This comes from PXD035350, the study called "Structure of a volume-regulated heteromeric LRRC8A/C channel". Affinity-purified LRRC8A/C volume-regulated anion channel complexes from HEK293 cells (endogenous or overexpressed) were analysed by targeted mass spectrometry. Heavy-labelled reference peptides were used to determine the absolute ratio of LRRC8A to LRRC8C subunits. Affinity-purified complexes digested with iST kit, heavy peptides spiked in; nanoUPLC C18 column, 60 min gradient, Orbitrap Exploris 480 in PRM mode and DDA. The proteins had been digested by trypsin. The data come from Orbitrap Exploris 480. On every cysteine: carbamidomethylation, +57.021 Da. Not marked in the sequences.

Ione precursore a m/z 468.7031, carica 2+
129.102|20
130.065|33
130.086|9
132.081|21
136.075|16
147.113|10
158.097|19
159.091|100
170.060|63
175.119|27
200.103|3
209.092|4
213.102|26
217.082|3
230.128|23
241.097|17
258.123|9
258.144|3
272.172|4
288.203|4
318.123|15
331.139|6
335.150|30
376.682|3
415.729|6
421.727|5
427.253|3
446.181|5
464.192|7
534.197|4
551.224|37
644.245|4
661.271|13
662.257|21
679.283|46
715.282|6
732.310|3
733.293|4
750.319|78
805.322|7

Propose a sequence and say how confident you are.
1. WAQSECR, very strong

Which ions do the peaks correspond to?
immonium W at 159.091; y(1)+ at 175.119; int. AQ at 200.103; int. SE at 217.082; a(2)+ at 230.128; b(2)+ at 258.123; y(2)-NH3+ at 318.123; y(5)-H2O++ at 331.139; y(2)+ at 335.150; y(3)-H2O+ at 446.181; y(3)+ at 464.192; y(4)-NH3+ at 534.197; y(4)+ at 551.224; y(5)-H2O+ at 661.271; y(5)-NH3+ at 662.257; y(5)+ at 679.283; y(6)-H2O+ at 732.310; y(6)-NH3+ at 733.293; y(6)+ at 750.319